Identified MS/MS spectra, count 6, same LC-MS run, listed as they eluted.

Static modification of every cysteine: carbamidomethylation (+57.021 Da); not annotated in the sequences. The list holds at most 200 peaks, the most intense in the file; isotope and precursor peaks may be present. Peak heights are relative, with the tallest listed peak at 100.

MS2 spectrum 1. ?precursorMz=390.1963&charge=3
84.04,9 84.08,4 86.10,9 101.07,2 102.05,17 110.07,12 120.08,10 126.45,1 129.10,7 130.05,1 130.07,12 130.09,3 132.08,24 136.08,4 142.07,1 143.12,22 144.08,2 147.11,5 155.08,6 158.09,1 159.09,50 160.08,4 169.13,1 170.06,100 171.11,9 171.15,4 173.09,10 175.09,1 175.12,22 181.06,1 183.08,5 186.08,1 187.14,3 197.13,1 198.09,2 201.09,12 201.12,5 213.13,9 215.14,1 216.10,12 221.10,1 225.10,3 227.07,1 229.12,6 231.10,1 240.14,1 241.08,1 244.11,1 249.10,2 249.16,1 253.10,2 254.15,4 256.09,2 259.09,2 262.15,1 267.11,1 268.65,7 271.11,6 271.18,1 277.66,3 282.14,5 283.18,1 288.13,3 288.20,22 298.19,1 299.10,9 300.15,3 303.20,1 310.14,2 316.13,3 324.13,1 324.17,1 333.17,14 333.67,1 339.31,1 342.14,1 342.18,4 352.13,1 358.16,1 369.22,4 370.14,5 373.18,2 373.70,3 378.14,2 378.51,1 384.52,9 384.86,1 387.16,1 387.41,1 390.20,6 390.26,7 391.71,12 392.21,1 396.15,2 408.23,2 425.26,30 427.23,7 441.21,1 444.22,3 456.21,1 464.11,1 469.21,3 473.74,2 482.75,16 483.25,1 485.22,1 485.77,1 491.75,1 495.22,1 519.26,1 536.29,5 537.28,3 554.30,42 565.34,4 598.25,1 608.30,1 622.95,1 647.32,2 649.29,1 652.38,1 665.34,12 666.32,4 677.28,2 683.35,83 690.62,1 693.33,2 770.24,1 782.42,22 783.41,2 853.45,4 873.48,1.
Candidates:
1) WEAVEEHLR (very high)
Precursor mass error: -0.2 ppm
Intensity explained: 61%
Protein: Phosphatidylinositol-specific phospholipase C X domain-containing protein (SMACR_01937, A0A8S8ZNA4)
Taxon: Sordaria macrospora
Peak identities:
84.04,E-H2O immonium
86.10,L/I immonium
102.05,E immonium
110.07,H immonium
143.12,internal AV-CO
158.09,y1-NH3
159.09,W immonium
171.11,internal AV
173.09,internal EA-CO
175.12,y1
183.08,internal EA-H2O
201.09,internal EA
201.12,internal VE-CO
213.13,y3^2
229.12,internal VE
231.10,internal EE-CO
241.08,internal EE-H2O
249.10,internal EH-H2O
259.09,internal EE
267.11,internal EH
268.65,y4-H2O^2
271.18,y2-NH3
277.66,y4^2
282.14,internal EAV-H2O
288.13,a2
288.20,y2
300.15,internal EAV
316.13,b2
333.17,y5-H2O^2
333.67,y5-H2O^2 isotope
342.18,y5^2
378.14,internal EEH-H2O
384.52,p-NH3^3
387.16,b3
396.15,internal EEH
408.23,y3-NH3
425.26,y3
427.23,y7^2
482.75,y8-H2O^2
483.25,y8-H2O^2 isotope
491.75,y8^2
495.22,internal VEEH
536.29,y4-H2O
537.28,y4-NH3
554.30,y4
665.34,y5-H2O
666.32,y5-NH3
683.35,y5
782.42,y6
853.45,y7

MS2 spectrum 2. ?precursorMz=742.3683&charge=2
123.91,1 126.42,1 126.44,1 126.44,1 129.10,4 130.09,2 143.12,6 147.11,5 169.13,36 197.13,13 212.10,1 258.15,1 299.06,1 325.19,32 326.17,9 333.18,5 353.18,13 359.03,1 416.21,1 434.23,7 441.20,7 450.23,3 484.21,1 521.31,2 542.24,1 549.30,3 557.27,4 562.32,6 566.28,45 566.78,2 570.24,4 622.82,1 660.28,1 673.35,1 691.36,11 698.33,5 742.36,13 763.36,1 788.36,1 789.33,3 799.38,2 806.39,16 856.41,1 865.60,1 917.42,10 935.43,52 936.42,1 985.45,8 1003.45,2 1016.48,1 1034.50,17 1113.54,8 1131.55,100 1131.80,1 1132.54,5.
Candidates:
1) [Gln->pyro-Glu]-QAGLPVEDEKTGEK (very high)
Precursor mass error: +1.2 ppm
Intensity explained: 91%
Protein: D-3-phosphoglycerate dehydrogenase (SMACR_01573, A0A8S9A2F5)
Taxon: Sordaria macrospora
Peak identities:
129.10,y1-H2O
130.09,y1-NH3
147.11,y1
169.13,internal PV-CO
197.13,internal PV
212.10,a3
258.15,y2-H2O
325.19,a4
326.17,internal PVE
333.18,y3
353.18,b4
416.21,y4-H2O
434.23,y4
441.20,internal PVED
450.23,b5
521.31,a6
549.30,b6
557.27,y10-H2O^2
562.32,y5
566.28,y10^2
566.78,y10^2 isotope
570.24,internal PVEDE
622.82,y11^2
673.35,y6-H2O
691.36,y6
742.36,p^2
806.39,y7
917.42,y8-H2O
935.43,y8
1016.48,y9-H2O
1034.50,y9
1113.54,y10-H2O
1131.55,y10

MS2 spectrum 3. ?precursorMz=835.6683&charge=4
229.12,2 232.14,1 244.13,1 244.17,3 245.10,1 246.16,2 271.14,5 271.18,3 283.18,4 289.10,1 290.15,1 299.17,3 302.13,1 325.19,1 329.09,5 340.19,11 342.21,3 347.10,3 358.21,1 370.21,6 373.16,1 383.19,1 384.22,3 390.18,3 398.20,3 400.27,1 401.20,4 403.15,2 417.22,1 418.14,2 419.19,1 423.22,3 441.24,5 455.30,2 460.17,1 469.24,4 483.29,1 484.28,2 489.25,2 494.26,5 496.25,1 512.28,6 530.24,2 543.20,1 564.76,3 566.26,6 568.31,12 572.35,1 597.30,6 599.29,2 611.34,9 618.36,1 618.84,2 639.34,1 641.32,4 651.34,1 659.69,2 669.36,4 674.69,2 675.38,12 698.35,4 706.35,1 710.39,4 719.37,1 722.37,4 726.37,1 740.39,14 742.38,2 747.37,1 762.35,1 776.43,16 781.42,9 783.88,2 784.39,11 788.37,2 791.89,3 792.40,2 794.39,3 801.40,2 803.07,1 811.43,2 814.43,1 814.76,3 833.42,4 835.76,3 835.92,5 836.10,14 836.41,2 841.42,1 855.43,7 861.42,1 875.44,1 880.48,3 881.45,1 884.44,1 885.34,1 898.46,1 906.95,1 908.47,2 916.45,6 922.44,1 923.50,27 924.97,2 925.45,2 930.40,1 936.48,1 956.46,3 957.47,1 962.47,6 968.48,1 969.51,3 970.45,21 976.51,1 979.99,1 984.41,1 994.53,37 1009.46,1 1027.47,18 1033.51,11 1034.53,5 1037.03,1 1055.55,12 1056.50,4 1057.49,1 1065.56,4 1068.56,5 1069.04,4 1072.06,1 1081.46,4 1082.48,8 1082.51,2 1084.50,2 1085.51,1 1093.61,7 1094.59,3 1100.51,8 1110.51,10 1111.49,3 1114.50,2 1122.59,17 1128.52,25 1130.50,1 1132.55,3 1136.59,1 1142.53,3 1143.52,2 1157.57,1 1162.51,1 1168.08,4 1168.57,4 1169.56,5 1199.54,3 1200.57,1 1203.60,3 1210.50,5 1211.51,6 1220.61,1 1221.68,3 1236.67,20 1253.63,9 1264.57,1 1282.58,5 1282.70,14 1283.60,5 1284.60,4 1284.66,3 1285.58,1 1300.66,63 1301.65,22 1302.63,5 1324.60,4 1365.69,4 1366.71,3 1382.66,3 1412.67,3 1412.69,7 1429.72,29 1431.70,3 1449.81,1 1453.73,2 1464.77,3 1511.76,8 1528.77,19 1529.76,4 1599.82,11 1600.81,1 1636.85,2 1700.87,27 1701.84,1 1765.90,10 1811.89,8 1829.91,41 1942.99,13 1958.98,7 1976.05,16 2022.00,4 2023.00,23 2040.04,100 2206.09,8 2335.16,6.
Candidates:
1) TAPGKDAVTDADGTPIETAVEPAVAENM[Oxidation]ATRPK (very high)
Precursor mass error: +4.2 ppm
Intensity explained: 50%
Protein: Myotubularin phosphatase domain-containing protein (SMACR_01920, A0A8S8ZGL7)
Taxon: Sordaria macrospora
Peak identities:
229.12,internal VE
244.17,y2
283.18,internal PGK
302.13,internal ETA
340.19,internal PIE
398.20,internal PGKD
400.27,y3
401.20,internal ETAV
403.15,internal TDAD
417.22,y7^2
441.24,internal TPIE
469.24,internal PGKDA
484.28,y4-NH3
568.31,internal PGKDAV
572.35,y5
611.34,internal PIETAV
641.32,b7
706.35,y13-H2O^2
719.37,y6
722.37,b8-H2O
740.39,b8
747.37,b16-NH3^2
791.89,y15-NH3^2
833.42,y7
906.95,y17-NH3^2
956.46,b10
962.47,y8
969.51,y9-CH4SO
1033.51,y9
1069.04,b22^2
1142.53,b12
1199.54,b13
1203.60,y11
1236.67,y12-CH4SO
1282.58,b14-H2O
1283.60,b14-NH3
1284.60,b14-NH3 isotope
1300.66,y12
1301.65,y12 isotope
1302.63,b27-NH3^2
1412.67,y13-NH3
1429.72,y13
1464.77,y14-CH4SO
1511.76,y14-NH3
1528.77,y14
1529.76,y14 isotope
1599.82,y15
1600.81,y15 isotope
1636.85,y16-CH4SO
1700.87,y16
1765.90,y17-CH4SO
1811.89,b19
1829.91,y17
1942.99,y18
1976.05,y19-CH4SO
2022.00,b21-H2O
2023.00,y19-NH3
2040.04,y19
Likely also present: VAGAAISSHM[Oxidation]DIDKVAFTGSTVVGR (3+, m/z 835.76): y2 232.14, b4 299.17, b5 370.21, b6 483.29, y6 618.36, y7 675.38, y8 776.43, y9 923.50, y10 994.53, y11 1093.61, b12 1169.56, y14 1449.81, y23 2335.16

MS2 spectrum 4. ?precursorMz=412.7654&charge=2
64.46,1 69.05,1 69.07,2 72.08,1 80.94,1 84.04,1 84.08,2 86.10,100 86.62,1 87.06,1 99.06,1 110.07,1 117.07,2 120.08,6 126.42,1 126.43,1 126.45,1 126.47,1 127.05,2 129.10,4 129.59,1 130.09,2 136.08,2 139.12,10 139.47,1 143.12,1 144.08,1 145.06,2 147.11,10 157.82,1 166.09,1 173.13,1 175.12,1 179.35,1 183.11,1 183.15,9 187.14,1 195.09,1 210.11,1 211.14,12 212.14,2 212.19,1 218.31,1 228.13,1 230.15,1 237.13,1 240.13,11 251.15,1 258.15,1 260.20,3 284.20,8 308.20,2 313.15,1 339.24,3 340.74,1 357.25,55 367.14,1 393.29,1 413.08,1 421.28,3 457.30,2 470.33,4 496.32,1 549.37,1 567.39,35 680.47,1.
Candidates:
1) GSIPLPLK (very high)
Precursor mass error: -0.6 ppm
Intensity explained: 86%
Protein: C-1-tetrahydrofolate synthase, cytoplasmic (SMACR_06300, A0A8S9A023)
Taxon: Sordaria macrospora
Peak identities:
84.08,K-NH3 immonium
86.10,L/I immonium
117.07,a2
127.05,b2-H2O
129.10,y1-H2O
130.09,y1-NH3
145.06,b2
147.11,y1
183.15,internal IP-CO
211.14,internal IP
230.15,a3
240.13,b3-H2O
258.15,b3
260.20,y2
284.20,y5^2
308.20,internal PLP
339.24,y3-H2O
340.74,y6^2
357.25,y3
421.28,internal IPLP
470.33,y4
567.39,y5
680.47,y6

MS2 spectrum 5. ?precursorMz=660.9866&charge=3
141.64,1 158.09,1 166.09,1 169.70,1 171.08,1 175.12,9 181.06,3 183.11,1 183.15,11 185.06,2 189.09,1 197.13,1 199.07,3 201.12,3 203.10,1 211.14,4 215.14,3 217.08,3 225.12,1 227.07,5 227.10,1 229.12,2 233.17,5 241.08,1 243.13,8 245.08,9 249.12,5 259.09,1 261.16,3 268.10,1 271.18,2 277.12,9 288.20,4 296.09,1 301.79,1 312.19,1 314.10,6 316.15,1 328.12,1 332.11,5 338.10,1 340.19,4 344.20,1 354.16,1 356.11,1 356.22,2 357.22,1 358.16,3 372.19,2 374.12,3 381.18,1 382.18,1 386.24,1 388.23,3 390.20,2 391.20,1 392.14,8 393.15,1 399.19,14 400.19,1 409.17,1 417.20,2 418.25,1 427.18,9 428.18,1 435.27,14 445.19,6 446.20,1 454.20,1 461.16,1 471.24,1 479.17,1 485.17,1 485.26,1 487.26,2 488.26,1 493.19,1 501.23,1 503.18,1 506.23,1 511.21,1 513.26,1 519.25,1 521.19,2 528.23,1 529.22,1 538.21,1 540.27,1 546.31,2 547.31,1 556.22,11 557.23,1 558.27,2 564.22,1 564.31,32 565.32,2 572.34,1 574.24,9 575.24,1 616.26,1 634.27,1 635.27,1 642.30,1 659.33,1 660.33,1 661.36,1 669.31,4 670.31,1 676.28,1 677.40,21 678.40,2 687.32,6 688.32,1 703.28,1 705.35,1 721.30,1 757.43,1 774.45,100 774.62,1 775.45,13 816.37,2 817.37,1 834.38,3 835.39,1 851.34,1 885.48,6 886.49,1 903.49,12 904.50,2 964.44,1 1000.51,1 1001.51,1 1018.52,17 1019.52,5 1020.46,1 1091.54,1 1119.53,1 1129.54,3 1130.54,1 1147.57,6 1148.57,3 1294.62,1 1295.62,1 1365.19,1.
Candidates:
1) ESDIELFEDEPIEFIR (very high)
Precursor mass error: +0.8 ppm
Intensity explained: 88%
Protein: Importin N-terminal domain-containing protein (SMACR_04482, A0A8S9A044)
Taxon: Sordaria macrospora
Peak identities:
158.09,y1-NH3
175.12,y1
183.15,internal PI-CO
189.09,a2
199.07,b2-H2O
201.12,internal DI-CO
211.14,internal PI
215.14,internal IE-CO
217.08,b2
225.12,internal IE-H2O
227.07,internal ED-H2O
227.10,internal EP
229.12,internal DI
233.17,internal LF-CO
243.13,internal IE
245.08,internal ED
249.12,internal FE-CO
261.16,internal LF
271.18,y2-NH3
277.12,internal FE
288.20,y2
314.10,b3-H2O
316.15,internal SDI
332.11,b3
340.19,internal EPI
356.11,internal EDE-H2O
356.22,internal IEL
357.22,internal IEL isotope
358.16,internal DIE
374.12,internal EDE
390.20,internal ELF
391.20,internal ELF isotope
392.14,internal FED
393.15,internal FED isotope
417.20,a4
418.25,y3-NH3
427.18,b4-H2O
428.18,b4-H2O isotope
435.27,y3
445.19,b4
446.20,b4 isotope
471.24,internal DIEL
487.26,internal PIEF
488.26,internal PIEF isotope
519.25,internal ELFE
521.19,internal FEDE
546.31,y4-H2O
547.31,y4-H2O isotope
556.22,b5-H2O
557.23,b5-H2O isotope
564.31,y4
565.32,y4 isotope
574.24,b5
575.24,b5 isotope
659.33,a6
660.33,a6 isotope
669.31,b6-H2O
670.31,b6-H2O isotope
677.40,y5
678.40,y5 isotope
687.32,b6
688.32,b6 isotope
757.43,y6-NH3
774.45,y6
775.45,y6 isotope
816.37,b7-H2O
817.37,b7-H2O isotope
834.38,b7
835.39,b7 isotope
885.48,y7-H2O
886.49,y7-H2O isotope
903.49,y7
904.50,y7 isotope
1000.51,y8-H2O
1001.51,y8-H2O isotope
1018.52,y8
1019.52,y8 isotope
1129.54,y9-H2O
1130.54,y9-H2O isotope
1147.57,y9
1148.57,y9 isotope
1294.62,y10
1295.62,y10 isotope

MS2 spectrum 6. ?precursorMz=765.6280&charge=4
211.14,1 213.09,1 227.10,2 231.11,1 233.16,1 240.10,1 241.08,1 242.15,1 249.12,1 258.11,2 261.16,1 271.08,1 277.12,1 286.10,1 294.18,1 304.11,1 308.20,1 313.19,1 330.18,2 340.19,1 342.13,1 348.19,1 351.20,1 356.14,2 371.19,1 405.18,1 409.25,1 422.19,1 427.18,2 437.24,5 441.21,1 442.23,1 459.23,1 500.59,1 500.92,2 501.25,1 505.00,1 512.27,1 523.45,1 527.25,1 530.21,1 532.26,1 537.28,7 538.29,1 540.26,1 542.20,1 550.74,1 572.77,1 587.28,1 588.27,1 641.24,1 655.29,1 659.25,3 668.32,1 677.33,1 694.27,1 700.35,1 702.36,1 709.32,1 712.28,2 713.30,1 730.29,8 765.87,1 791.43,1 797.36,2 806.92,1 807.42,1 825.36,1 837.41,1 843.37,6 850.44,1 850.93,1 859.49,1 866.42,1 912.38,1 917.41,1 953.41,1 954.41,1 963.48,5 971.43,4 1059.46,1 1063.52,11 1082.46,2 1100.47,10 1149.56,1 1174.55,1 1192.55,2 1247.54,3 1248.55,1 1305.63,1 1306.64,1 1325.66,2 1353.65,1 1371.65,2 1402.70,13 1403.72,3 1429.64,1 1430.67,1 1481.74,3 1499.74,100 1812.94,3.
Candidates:
1) TSDPEEALQEFLSIPPLEPEKGDWGFK (very high)
Precursor mass error: +0.6 ppm
Intensity explained: 86%
Protein: COP9 signalosome complex subunit 2 (SMACR_01284, A0A8S8ZWB1)
Taxon: Sordaria macrospora
Peak identities:
213.09,internal DP
227.10,internal PE
233.16,internal FL-CO
240.10,internal QE-H2O
242.15,internal LQ
249.12,internal EF-CO
258.11,internal QE
261.16,internal FL
277.12,internal EF
286.10,b3-H2O
294.18,y2
304.11,b3
308.20,internal IPP
313.19,internal ALQ
330.18,internal FLS-H2O
340.19,internal PLE
348.19,internal FLS
351.20,y3
356.14,internal PEE
371.19,internal LQE
405.18,internal QEF
427.18,internal PEEA
437.24,internal PPLE
442.23,internal EALQ
500.59,y13^3
530.21,b5
532.26,y9^2
537.28,y4
538.29,y4 isotope
540.26,internal PEEAL
588.27,y10-NH3^2
641.24,b6-H2O
659.25,b6
668.32,internal PEEALQ
709.32,y6
712.28,b7-H2O
730.29,b7
806.92,y14^2
825.36,b8-H2O
837.41,y7
843.37,b8
850.44,y15^2
953.41,b9-H2O
954.41,b9-H2O isotope
971.43,b9
1063.52,y9
1082.46,b10-H2O
1100.47,b10
1174.55,y10-H2O
1192.55,y10
1247.54,b11
1305.63,y11
1306.64,y11 isotope
1402.70,y12
1429.64,b13-H2O
1481.74,y13-H2O
1499.74,y13
1812.94,y16

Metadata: Sample organism: Sordaria macrospora. The sample: strain: R19027 (wild type); genotype: wild type; genome: PRJNA391581; material: mycelium; time: 7 days; medium: BMM liquid medium; method: trypsin digestion, pH 8. Proteins were subjected to digestion with trypsin.